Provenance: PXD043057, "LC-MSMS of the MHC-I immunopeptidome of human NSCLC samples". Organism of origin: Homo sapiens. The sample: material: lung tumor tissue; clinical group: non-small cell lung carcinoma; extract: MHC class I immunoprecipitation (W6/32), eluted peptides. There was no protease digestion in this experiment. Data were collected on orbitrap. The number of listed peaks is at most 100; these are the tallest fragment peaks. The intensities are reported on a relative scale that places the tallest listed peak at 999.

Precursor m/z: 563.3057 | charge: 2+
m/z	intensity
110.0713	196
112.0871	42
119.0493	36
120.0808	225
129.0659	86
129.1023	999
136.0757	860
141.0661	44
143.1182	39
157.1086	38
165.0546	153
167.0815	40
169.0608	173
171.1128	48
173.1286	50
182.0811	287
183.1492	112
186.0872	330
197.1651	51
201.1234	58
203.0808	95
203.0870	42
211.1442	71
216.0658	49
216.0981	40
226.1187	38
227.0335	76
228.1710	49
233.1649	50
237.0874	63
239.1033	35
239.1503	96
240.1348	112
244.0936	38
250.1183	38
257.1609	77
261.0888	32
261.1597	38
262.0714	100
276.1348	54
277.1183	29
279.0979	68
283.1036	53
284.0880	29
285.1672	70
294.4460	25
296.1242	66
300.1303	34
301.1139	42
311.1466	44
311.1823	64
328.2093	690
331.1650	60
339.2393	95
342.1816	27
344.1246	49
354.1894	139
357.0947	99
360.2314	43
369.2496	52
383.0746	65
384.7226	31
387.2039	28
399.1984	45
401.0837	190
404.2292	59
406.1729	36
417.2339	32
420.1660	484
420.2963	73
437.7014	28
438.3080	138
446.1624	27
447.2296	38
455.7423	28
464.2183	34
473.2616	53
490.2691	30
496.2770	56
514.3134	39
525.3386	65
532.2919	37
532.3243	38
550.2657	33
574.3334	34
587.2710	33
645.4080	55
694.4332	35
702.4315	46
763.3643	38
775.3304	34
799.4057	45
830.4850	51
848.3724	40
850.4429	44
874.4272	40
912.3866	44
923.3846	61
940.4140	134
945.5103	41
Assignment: KQKFLGQNY
Est. probability: 0.99
Modified residues: none
Molecular formula: C52H80N14O14
Calculated monoisotopic mass: 1124.5978 Da
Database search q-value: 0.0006
Protein's organism: Homo sapiens
Precursor neutral mass: 1124.597 Da
Stretches of unproven order: K1-Q2, K3-F4
Matched peaks: imm(F) 120.08; imm(Y) 136.08; y1 182.08; b2-H2O 239.15; b2-NH3 240.13; b2 257.16; y2-NH3 279.10; y2 296.12; int GQN 300.13; int QKF 404.23; y3-H2O 406.17; b4-H2O 514.31; b4 532.32; b5 645.41; b6 702.43; b7 830.49